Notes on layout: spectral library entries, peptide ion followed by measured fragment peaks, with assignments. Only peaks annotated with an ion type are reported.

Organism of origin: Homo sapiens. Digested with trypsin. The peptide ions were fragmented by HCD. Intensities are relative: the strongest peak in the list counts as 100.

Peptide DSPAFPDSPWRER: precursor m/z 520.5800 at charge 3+
{102.0552, 7}(imm. E)  {120.0809, 44}(imm. F)  {141.1021, 29}(int. PA-CO)  {159.0916, 5}(imm. W)
{169.0971, 42}(int. PA)  {175.0712, 25}(a2)  {175.1188, 24}(y1)  {203.0660, 7}(b2)
{213.0867, 7}(int. PD)  {282.1078, 13}(b3-H2O)  {300.1184, 5}(b3)  {316.1652, 9}(int. PAF)
{407.1986, 17}(y6-NH3++)  {415.7163, 100}(y6++)  {453.2269, 6}(y11+++)  {473.2299, 5}(y7++)
{513.2430, 9}(y8-NH3++)  {586.7780, 6}(y9-NH3++)  {595.2900, 56}(y9++)  {630.8088, 59}(y10++)
{679.3334, 30}(y11++)  {726.3682, 5}(y5-NH3)  {830.4236, 7}(y6)  {928.4270, 5}(y7-NH3)
{1025.4796, 7}(y8-NH3)  {1042.5026, 6}(y8)
How sure: secure

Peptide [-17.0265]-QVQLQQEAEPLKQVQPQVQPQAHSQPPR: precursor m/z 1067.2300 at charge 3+
{101.0714, 27}(imm. Q)  {110.0717, 10}(imm. H)  {175.1191, 16}(y1)  {183.1130, 10}(a2)
{183.1498, 8}(int. PL-CO)  {195.1122, 4}(int. PP)  {198.1231, 7}(int. QP-CO)  {211.1078, 12}(b2)
{211.1443, 4}(int. PL)  {226.1186, 38}(int. QP)  {228.1345, 11}(int. VQ)  {240.0979, 8}(int. QE-H2O)
{242.1503, 9}(int. QL)  {257.1245, 8}(int. QQ)  {258.1078, 3}(int. QE)  {311.1717, 9}(a3)
{325.1867, 8}(int. VQP)  {339.1661, 100}(b3)  {339.2375, 10}(int. PLK)  {352.1979, 4}(y3-NH3)
{369.2236, 22}(y3)  {424.2554, 9}(a4)  {452.2507, 24}(b4)  {453.2479, 13}(int. QVQP)
{467.2971, 8}(int. PLKQ)  {497.2841, 3}(y4)  {509.2644, 13}(y9++)  {564.2891, 7}(y10-H2O++)
{566.3652, 10}(int. PLKQV)  {580.3076, 9}(b5)  {584.3131, 14}(y5)  {649.2998, 4}(int. PQAHSQ)
{694.4276, 17}(int. PLKQVQ)  {708.3633, 8}(b6)  {721.3739, 11}(y6)  {735.3816, 7}(y13++)
{792.4090, 7}(y7)  {837.4137, 13}(b7)  {1017.5212, 53}(y9)  {1128.5446, 4}(y10-NH3)
{1145.5729, 17}(y10)  {1146.6008, 12}(y20++)  {1244.6385, 9}(y11)  {1469.7594, 27}(y13)
How sure: secure